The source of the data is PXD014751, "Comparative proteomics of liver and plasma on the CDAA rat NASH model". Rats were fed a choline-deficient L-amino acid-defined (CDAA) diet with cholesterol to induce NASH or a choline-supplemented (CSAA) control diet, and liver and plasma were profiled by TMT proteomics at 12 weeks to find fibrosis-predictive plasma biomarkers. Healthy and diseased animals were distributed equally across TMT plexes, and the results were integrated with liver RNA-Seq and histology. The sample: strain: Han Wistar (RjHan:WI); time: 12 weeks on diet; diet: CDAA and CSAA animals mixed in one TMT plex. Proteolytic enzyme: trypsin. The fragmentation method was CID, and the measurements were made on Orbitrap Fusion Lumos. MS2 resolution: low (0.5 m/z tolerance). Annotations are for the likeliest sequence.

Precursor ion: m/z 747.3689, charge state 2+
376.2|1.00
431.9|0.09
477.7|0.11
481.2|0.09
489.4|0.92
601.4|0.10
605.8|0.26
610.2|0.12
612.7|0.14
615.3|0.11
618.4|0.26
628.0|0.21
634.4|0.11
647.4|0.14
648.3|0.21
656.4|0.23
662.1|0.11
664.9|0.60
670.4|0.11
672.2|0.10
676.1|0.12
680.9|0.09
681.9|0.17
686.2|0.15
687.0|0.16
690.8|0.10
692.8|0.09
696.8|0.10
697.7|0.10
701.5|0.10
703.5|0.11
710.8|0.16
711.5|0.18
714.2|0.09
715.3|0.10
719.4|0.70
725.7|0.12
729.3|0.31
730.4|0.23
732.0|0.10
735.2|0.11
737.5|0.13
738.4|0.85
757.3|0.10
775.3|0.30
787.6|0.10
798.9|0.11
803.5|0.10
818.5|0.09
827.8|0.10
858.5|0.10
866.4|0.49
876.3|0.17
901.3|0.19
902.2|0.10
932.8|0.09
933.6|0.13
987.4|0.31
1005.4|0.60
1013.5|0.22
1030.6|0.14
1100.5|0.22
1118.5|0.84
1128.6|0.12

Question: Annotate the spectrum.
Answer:
376.2  y1
489.4  y2
618.4  y3
719.4  y4
866.4  y5
1013.5  y6
1128.6  y7
481.2  b4
775.3  b6
876.3  b7
1005.4  b8
1118.5  b9
601.4  y3-NH3
610.2  b5-H2O
757.3  b6-H2O
987.4  b8-H2O
1100.5  b9-H2O
738.4  parent-H2O++

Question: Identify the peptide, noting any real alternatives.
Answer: {"DSYDFFTEIK[TMT6plex]": 0.99}

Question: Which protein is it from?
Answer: 2-aminomuconic semialdehyde dehydrogenase (Aldh8a1, D3ZXY4), residues 472 to 481.

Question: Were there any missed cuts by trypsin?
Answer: No, none.

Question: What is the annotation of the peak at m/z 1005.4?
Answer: m/z 1005.4 corresponds to b8, i.e. the first 8 residues (DSYDFFTE), charge 1+.